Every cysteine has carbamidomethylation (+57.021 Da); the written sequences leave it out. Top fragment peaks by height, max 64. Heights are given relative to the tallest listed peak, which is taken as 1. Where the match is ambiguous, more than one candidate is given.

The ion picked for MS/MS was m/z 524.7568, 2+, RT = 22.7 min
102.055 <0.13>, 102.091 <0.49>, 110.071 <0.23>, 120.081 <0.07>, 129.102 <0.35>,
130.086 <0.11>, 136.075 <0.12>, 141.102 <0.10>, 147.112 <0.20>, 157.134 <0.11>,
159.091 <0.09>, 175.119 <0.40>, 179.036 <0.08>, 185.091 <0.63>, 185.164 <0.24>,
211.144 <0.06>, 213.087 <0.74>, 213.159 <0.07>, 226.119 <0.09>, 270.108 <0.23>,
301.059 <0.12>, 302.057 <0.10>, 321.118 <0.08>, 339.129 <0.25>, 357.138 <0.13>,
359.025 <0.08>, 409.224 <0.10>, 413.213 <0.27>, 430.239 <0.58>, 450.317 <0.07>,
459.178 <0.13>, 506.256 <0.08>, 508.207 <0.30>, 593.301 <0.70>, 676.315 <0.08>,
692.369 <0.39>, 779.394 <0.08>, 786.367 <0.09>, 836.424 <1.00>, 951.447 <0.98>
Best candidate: PDGSVYPSAR
Match probability: 0.99
Modified residues: none
Monoisotopic mass: 1047.4985 Da
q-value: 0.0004
Precursor neutral mass: 1047.499 Da
Cleavage: one end was not made by the enzyme
Stretches of unproven order: P7-A9
Peak identities:
102.055 <0.13> none, 102.091 <0.49> none, 110.071 <0.23> none, 120.081 <0.07> none, 129.102 <0.35> none,
130.086 <0.11> none, 136.075 <0.12> immonium Y, 141.102 <0.10> none, 147.112 <0.20> none, 157.134 <0.11> none,
159.091 <0.09> none, 175.119 <0.40> y1, 179.036 <0.08> none, 185.091 <0.63> a2, 185.164 <0.24> none,
211.144 <0.06> none, 213.087 <0.74> b2, 213.159 <0.07> none, 226.119 <0.09> none, 270.108 <0.23> b3,
301.059 <0.12> none, 302.057 <0.10> none, 321.118 <0.08> none, 339.129 <0.25> b4-H2O, 357.138 <0.13> b4,
359.025 <0.08> none, 409.224 <0.10> none, 413.213 <0.27> y4-NH3, 430.239 <0.58> y4, 450.317 <0.07> none,
459.178 <0.13> none, 506.256 <0.08> none, 508.207 <0.30> none, 593.301 <0.70> y5, 676.315 <0.08> none,
692.369 <0.39> y6, 779.394 <0.08> y7, 786.367 <0.09> none, 836.424 <1.00> y8, 951.447 <0.98> y9

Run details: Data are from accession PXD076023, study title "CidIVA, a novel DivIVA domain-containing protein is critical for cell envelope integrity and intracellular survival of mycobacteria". Digestion protease: trypsin. The spectra come from orbitrap, and fragmentation was by HCD.